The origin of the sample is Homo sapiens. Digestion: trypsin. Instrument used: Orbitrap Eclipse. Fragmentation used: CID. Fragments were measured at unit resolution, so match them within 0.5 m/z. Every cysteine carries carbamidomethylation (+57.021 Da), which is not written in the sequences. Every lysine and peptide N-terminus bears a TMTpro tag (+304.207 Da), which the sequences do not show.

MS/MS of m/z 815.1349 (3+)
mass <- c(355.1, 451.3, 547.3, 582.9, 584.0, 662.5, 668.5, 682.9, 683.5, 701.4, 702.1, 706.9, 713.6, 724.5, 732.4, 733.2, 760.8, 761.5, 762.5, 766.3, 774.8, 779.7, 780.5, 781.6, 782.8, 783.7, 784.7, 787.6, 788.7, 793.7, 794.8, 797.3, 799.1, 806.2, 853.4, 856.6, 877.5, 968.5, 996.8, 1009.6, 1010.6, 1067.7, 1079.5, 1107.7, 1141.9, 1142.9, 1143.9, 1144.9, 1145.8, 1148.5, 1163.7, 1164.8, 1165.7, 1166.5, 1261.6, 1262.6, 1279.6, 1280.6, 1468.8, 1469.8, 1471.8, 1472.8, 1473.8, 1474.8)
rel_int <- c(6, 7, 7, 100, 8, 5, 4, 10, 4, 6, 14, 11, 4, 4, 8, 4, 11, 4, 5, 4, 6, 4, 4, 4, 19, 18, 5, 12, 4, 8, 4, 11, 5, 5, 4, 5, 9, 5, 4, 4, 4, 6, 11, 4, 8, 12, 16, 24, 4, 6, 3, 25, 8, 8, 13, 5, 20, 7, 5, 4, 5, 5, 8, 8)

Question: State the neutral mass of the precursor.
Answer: 2442.383 Da, calculated as (m/z − 1.00728) × 3.

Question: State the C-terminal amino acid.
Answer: Lysine [K].

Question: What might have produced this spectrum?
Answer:
1) LESQDSDSIPPSKK (confidence 0.99)

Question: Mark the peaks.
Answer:
y5^2: 582.9
y5: 1164.8
b9: 1279.6
b9-18: 1261.6
b7: 1079.5
y7^2: 682.9
b5: 877.5
b8: 1166.5
y5 13C: 1165.7
b11 13C: 1474.8
b11: 1473.8
b9 13C: 1280.6
y1: 451.3
b2: 547.3
b8-18: 1148.5
y4: 1067.7
b4: 762.5

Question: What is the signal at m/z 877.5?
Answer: The identity of the m/z 877.5 peak is b5: the first 5 residues (LESQD), charge 1+.

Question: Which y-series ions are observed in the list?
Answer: y1, y4, y5 and y7.

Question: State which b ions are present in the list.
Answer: b2, b4, b5, b7, b8, b9 and b11.